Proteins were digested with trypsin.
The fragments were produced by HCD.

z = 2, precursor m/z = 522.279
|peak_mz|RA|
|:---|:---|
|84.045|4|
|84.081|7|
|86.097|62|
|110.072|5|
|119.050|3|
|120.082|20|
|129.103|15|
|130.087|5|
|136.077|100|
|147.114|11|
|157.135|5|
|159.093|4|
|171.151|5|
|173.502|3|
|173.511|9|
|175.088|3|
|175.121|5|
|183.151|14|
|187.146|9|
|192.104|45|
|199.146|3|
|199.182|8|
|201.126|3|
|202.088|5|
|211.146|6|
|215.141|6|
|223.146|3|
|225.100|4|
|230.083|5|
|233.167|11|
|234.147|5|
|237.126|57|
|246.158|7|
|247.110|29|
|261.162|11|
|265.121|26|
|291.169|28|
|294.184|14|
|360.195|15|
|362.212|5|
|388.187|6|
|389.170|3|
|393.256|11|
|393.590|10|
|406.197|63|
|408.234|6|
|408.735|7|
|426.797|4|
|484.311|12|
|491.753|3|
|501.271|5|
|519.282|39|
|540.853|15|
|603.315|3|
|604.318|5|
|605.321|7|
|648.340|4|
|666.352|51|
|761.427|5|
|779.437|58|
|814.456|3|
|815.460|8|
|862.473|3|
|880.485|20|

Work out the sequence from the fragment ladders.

With m/z 522.279 and charge 2+, the precursor has a neutral mass of 1042.543 Da.

The y ions, taken from the C-terminus, build up from water plus a proton (19.018):
y1 147.114: +128.096 = K
y2 234.147: +87.033 = S
y3 291.169: +57.022 = G
y4 406.197: +115.028 = tentatively D
y5 519.282: +113.085 = L/I
y6 666.352: +147.070 = F
y7 779.437: +113.085 = L/I
y8 880.485: +101.048 = T
Mass difference, last y ion to MH+: 163.07 = Y

Sequence with mass gaps: YTLFL<115.028>GSK. I and L are not distinguished.

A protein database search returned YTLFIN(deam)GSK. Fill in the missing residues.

N(deam) weighs 115.027, for the gap of 115.028.
Whole peptide: calculated 1042.534 Da, measured 1042.543.

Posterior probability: 99%
Ion assignments: 84.081 is imm K-NH3 | 86.097 is imm L/I | 120.082 is imm F | 129.103 is y1-H2O | 130.087 is y1-NH3 | 136.077 is imm Y | 147.114 is y1 | 187.146 is TL-CO internal | 215.141 is TL internal | 233.167 is LF-CO internal | 234.147 is y2 | 237.126 is a2 | 247.110 is b2-H2O | 261.162 is LF internal | 265.121 is b2 | 291.169 is y3 | 360.195 is b3-H2O | 362.212 is TLF internal | 388.187 is y4-H2O | 389.170 is y4-NH3 | 406.197 is y4 | 501.271 is y5-H2O | 519.282 is y5 | 648.340 is y6-H2O | 666.352 is y6 | 761.427 is y7-H2O | 779.437 is y7 | 862.473 is y8-H2O | 880.485 is y8